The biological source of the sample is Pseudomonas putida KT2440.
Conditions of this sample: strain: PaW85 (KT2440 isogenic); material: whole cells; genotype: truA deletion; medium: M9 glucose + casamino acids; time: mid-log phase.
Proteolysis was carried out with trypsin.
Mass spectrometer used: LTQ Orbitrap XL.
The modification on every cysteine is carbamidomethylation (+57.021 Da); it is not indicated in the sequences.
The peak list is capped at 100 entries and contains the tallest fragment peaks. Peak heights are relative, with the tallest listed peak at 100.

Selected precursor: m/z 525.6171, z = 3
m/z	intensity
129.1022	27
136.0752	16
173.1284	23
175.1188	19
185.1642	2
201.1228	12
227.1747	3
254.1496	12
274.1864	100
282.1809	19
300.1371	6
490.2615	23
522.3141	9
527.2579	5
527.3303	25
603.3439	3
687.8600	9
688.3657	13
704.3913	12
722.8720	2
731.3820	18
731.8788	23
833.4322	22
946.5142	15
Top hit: LSNGEKIETITDVR
Match confidence: 99%
PTMs: none
Molecular formula: C66H115N19O25
Share of listed intensity explained: 70%
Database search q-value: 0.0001
Protein: UPF0313 protein PP_4872 (PP_4872, Q88DF3)
Order taken from the database: N3-K6, T11-D12
Ions assigned: 173.1284 a2 | 175.1188 y1 | 201.1228 b2 | 274.1864 y2 | 490.2615 y4 | 603.3439 y5 | 687.8600 y12(2+) | 688.3657 y12(2+) M+1 | 704.3913 y6 | 722.8720 y13-NH3(2+) | 731.3820 y13(2+) | 731.8788 y13(2+) M+1 | 833.4322 y7 | 946.5142 y8